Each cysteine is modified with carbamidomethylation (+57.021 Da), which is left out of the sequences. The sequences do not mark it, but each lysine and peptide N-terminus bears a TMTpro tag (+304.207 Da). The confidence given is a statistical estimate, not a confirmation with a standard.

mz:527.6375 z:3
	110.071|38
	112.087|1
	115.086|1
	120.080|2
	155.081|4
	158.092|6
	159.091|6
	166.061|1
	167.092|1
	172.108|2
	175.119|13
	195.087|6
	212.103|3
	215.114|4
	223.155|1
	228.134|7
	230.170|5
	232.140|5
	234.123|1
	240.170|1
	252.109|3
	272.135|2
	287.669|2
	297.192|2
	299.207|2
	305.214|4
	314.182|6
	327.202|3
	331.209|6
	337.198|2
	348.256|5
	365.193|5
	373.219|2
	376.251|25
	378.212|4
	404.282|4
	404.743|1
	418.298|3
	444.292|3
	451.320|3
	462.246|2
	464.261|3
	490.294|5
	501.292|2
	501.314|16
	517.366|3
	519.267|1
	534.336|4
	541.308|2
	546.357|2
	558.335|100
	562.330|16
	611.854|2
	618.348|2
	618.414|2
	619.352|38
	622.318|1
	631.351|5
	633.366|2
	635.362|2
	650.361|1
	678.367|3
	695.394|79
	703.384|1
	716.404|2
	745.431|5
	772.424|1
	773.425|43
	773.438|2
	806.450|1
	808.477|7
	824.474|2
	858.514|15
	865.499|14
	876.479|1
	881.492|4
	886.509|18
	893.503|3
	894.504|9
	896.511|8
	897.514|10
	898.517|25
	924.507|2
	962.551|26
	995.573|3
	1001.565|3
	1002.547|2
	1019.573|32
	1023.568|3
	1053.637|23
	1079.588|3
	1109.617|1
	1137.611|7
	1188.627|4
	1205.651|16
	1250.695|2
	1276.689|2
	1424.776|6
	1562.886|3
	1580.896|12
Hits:
1. AWGPGLHGGIVGR	99%
PTMs: only the fixed ones | Theoretical neutral mass: 1579.8908 Da | Mass error: -0.1 ppm | Source protein: Filamin-B (Flnb, Q80X90) | Location: 554-566 | Measured neutral mass: 1579.891 Da
Ion assignments:
  175.119 y1
  232.140 y2
  331.209 y3
  444.292 y4
  501.314 y5
  558.335 y6
  695.394 y7
  808.477 y8
  404.743 y8(2+)
  865.499 y9
  962.551 y10
  1019.573 y11
  1205.651 y12
  376.251 b1
  562.330 b2
  619.352 b3
  716.404 b4
  773.425 b5
  886.509 b6
  1023.568 b7
  1137.611 b9
  1250.695 b10
  158.092 y1-NH3
  215.114 y2-NH3
  314.182 y3-NH3
  541.308 y6-NH3
  678.367 y7-NH3
  1002.547 y11-NH3
  1188.627 y12-NH3
  348.256 a1
  534.336 a2
  745.431 a5
  858.514 a6
  995.573 a7
  1109.617 a9
  1580.896 p
  155.081 int GP
  167.092 int HG-CO
  195.087 int HG
  212.103 int GPG
  228.134 int GGI
  252.109 int HGG
  327.202 int GGIV
  365.193 int GLHG
  462.246 int PGLHG
  519.267 int PGLHGG
  110.071 immonium H
  112.087 immonium R-NH3
  159.091 immonium W
  305.214 cleaved tag

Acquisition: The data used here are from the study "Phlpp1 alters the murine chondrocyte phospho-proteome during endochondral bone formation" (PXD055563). Organism of origin: Mus musculus. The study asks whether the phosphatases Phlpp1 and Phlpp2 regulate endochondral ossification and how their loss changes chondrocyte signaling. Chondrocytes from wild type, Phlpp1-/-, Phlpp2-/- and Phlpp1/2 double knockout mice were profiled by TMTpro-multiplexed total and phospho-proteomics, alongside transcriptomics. Conditions of this sample: material: chondrocytes; extract: total protein (unenriched); fraction: 02. Enzymatic digestion was performed using trypsin. The mass spectrometer was Orbitrap Fusion Lumos.